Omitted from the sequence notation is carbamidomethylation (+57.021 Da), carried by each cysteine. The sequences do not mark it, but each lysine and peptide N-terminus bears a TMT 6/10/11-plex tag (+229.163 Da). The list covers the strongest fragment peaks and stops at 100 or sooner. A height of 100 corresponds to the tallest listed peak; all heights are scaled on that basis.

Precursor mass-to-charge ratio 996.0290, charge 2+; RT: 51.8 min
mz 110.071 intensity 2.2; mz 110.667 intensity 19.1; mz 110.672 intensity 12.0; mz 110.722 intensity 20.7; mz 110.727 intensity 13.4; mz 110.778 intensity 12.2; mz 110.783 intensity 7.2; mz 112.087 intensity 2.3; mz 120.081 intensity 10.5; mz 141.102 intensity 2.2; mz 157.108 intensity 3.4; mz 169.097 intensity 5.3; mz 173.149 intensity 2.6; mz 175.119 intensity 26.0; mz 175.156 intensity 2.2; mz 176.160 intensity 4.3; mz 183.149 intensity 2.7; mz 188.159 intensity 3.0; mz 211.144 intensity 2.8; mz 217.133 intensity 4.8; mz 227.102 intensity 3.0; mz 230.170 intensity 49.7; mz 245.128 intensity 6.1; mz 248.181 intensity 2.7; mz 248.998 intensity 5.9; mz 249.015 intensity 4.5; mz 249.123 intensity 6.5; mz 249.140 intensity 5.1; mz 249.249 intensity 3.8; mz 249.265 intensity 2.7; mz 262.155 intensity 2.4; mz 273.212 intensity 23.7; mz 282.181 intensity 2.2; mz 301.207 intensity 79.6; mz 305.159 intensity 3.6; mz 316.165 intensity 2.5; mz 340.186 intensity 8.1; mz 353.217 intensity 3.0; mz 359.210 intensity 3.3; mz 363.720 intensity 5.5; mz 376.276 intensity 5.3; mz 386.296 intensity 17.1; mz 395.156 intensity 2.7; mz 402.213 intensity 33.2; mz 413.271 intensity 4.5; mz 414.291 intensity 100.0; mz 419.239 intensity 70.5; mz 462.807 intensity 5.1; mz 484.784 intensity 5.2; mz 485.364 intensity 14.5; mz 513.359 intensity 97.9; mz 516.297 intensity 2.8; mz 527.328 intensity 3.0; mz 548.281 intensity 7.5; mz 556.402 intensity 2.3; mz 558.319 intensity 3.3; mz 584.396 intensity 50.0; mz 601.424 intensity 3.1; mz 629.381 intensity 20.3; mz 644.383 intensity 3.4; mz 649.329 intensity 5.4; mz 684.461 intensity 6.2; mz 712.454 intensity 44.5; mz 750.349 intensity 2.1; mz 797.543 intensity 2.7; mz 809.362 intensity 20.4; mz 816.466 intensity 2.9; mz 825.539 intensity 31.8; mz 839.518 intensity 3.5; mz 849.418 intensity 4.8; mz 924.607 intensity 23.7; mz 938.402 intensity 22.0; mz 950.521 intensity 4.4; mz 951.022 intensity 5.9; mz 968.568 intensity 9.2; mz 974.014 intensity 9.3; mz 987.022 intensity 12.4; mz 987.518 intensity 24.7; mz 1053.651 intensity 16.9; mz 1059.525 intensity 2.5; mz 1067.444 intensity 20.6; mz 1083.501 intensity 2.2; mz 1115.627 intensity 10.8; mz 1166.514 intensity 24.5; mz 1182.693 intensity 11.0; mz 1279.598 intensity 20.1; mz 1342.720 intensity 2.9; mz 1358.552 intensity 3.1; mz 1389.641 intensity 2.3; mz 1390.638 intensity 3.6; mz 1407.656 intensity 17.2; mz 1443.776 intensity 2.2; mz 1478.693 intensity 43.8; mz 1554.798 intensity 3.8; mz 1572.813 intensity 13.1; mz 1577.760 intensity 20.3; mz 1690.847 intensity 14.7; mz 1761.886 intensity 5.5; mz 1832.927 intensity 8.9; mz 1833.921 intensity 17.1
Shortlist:
1) ALVAQLVEECTEPFR (0.99)
Modifications: only the fixed ones; Chemical formula: C85[13C]4H144N21[15N]O27S; Precursor mass error: +1.9 ppm; Share of listed intensity explained: 76%; Cleavages seen: 13 of 14
Fragment assignments: 175.119 [y1], 419.239 [y3], 548.281 [y4], 649.329 [y5], 809.362 [y6], 938.402 [y7], 1067.444 [y8], 1166.514 [y9], 1279.598 [y10], 1407.656 [y11], 1478.693 [y12], 1577.760 [y13], 1690.847 [y14], 301.207 [b1], 414.291 [b2], 513.359 [b3], 584.396 [b4], 712.454 [b5], 825.539 [b6], 924.607 [b7], 1053.651 [b8], 1182.693 [b9], 1342.720 [b10], 1443.776 [b11], 1572.813 [b12], 157.108 [y1-H2O], 305.159 [y2-NH3], 402.213 [y3-NH3], 1389.641 [y11-H2O], 1390.638 [y11-NH3], 1554.798 [b12-H2O], 273.212 [a1], 386.296 [a2], 485.364 [a3], 556.402 [a4], 684.461 [a5], 797.543 [a6], 987.022 [precursor-H2O^2], 987.518 [precursor-NH3^2], 217.133 [int PF-CO], 227.102 [int EP], 245.128 [int PF], 112.087 [imm(R-NH3)], 120.081 [imm(F)], 230.170 [intact tag]
Probable co-eluting peptide: TAGGIPIEFPAIAVCDGLAM[Oxidation]NHEGM[Oxidation]R, charge 3, m/z 996.83; its peaks: 516.297 [b4], 629.381 [b5], 839.518 [b7], 1115.627 [b9]

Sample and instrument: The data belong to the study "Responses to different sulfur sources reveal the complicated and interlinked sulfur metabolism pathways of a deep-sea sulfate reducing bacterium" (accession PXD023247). Organism of origin: Oceanidesulfovibrio marinus. Experimental condition: run type: fraction series; strain: CS1; material: cells. The digesting enzyme was trypsin. Spectra were recorded on Q Exactive Plus using HCD fragmentation.